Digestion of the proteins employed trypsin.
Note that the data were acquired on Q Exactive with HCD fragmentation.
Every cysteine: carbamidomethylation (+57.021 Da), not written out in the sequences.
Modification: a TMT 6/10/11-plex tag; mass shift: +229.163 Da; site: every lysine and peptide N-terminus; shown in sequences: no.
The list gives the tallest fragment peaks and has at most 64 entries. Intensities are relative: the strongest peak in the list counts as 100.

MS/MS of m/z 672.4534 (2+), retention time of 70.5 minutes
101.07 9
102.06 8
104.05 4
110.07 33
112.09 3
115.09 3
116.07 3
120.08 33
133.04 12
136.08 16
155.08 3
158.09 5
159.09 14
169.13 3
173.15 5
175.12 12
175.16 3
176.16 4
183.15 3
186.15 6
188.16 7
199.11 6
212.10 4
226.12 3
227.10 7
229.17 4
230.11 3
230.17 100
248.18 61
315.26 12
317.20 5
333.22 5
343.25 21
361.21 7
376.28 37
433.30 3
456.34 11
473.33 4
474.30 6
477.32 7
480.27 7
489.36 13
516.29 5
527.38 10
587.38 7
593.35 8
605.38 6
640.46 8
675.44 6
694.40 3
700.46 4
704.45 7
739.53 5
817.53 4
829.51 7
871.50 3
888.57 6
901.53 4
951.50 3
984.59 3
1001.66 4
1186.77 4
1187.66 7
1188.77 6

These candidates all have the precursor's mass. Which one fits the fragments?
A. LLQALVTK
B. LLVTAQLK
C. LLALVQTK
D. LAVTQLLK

Which one? C, LLALVQTK. Matched b and y ions by option: 6 for A, 6 for B, 12 for C and 4 for D.

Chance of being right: 99%
Identified fragments:
ion	m/z
Imm-Q	101.07
whole tag	230.17
a1	315.26
b1	343.25
y1	376.28
b2	456.34
y2	477.32
b3	527.38
y3	605.38
b4	640.46
y4	704.45
b5	739.53
y5	817.53
y6	888.57
y7	1001.66